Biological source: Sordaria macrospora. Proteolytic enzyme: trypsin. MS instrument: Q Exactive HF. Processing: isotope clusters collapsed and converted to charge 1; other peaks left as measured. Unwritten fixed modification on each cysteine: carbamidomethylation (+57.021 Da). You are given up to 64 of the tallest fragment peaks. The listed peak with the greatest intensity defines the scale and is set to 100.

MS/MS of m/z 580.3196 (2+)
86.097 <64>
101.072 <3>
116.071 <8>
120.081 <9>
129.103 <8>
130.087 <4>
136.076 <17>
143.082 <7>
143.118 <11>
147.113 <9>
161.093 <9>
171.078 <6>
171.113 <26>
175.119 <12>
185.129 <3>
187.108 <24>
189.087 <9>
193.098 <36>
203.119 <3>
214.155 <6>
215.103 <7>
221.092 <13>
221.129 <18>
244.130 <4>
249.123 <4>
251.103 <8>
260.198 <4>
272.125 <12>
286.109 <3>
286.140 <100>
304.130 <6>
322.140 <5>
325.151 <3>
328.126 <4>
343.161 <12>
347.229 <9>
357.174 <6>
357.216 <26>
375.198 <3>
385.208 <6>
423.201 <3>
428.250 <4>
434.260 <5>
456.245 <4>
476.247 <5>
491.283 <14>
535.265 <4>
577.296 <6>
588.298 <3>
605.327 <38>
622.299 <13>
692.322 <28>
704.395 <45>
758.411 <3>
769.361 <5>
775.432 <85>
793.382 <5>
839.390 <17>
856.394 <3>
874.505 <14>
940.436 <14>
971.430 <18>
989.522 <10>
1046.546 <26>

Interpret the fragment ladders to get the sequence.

Taking the precursor at m/z 580.3196 with its charge of 2+, we get a neutral mass of 1158.625 Da.

The y series is read from the C-terminus and starts from water plus a proton (19.018):
y1 147.113: +128.095 = K
y2 260.198: +113.085 = L/I
y3 347.229: +87.031 = S
y4 434.260: +87.031 = S
y5 491.283: +57.023 = G
y6 605.327: +114.044 = N
y7 704.395: +99.068 = V
y8 775.432: +71.037 = A
y9 874.505: +99.073 = V
y10 989.522: +115.017 = D
y11 1046.546: +57.024 = G
Last y ion to MH+: 113.09 = L/I

Reading from the N-terminal end, the b series starts at a proton (1.007):
b2 171.113: +170.106 = a gap that fits A + V, or G + L/I (order open)
b3 286.140: +115.027 = D
b4 385.208: +99.068 = V
b5 456.245: +71.037 = A

Match = LGDVAVNGSSIK, mass (calc.) = 1158.624 Da. Caveat: nothing in these steps tells L from I.

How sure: 0.99
Peak annotations: immonium L/I at 86.097 | y1-H2O at 129.103 | y1-NH3 at 130.087 | a2 at 143.118 | y1 at 147.113 | b2 at 171.113 | internal DV-CO at 187.108 | internal DV at 215.103 | y2 at 260.198 | internal GDV at 272.125 | b3 at 286.140 | internal GDVA at 343.161 | y3 at 347.229 | a4 at 357.216 | b4 at 385.208 | a5 at 428.250 | y4 at 434.260 | b5 at 456.245 | y5 at 491.283 | y6-NH3 at 588.298 | y6 at 605.327 | y7 at 704.395 | y8-NH3 at 758.411 | y8 at 775.432 | y9 at 874.505 | y10 at 989.522 | y11 at 1046.546